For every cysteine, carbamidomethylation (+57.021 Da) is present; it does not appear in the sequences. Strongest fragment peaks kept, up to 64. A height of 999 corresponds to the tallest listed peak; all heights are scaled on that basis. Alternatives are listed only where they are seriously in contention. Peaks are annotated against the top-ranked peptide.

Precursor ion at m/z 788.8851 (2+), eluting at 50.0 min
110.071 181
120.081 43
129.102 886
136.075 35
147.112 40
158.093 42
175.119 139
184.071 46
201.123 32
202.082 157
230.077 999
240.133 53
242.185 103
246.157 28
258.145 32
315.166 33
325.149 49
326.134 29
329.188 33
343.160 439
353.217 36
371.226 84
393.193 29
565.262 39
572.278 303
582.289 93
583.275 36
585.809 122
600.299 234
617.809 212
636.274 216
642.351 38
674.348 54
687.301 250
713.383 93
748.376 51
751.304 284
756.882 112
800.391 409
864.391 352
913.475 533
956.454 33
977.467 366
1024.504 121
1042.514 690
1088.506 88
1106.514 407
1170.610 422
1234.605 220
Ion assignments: 230.077 (b2); 1042.514 (y9-64); 913.475 (y8-64); 343.160 (b3); 1170.610 (y10-64); 800.391 (y7-64); 1106.514 (y9); 977.467 (y8); 864.391 (y7); 572.278 (y5-64); 751.304 (y6); 687.301 (y6-64); 600.299 (b5); 1234.605 (y10); 636.274 (y5); 617.809 (y10^2); 202.082 (a2); 175.119 (y1); 585.809 (y10-64^2); 756.882 (precursor-64^2); 242.185 (int. IK); 713.383 (b6); 582.289 (b5-18); 1088.506 (y9-18); 371.226 (int. IKE); 674.348 (y11^2); 240.133 (int. KE-18); 325.149 (b3-18); 158.093 (y1-17); 642.351 (y11-64^2); 353.217 (int. IKE-18); 583.275 (b5-17); 315.166 (a3); 258.145 (int. KE); 326.134 (b3-17); 393.193 (y3); 246.157 (y2)
Candidate sequences:
* NDIKELLDNEM[+15.9949]AR	very strong, 99%
Molecular formula: C64H109N19O25S
Mass error: -0.4 ppm
Matched intensity: 83%
Cleavages seen: 10 of 12
Neutral mass: 1575.756 Da
Order not fixed by the main ion series: N1-D2, N9-E10

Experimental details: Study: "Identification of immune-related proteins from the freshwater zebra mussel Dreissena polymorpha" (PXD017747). Species of origin: Dreissena polymorpha. The proteins were cleaved with trypsin. Instrument used: Q Exactive HF.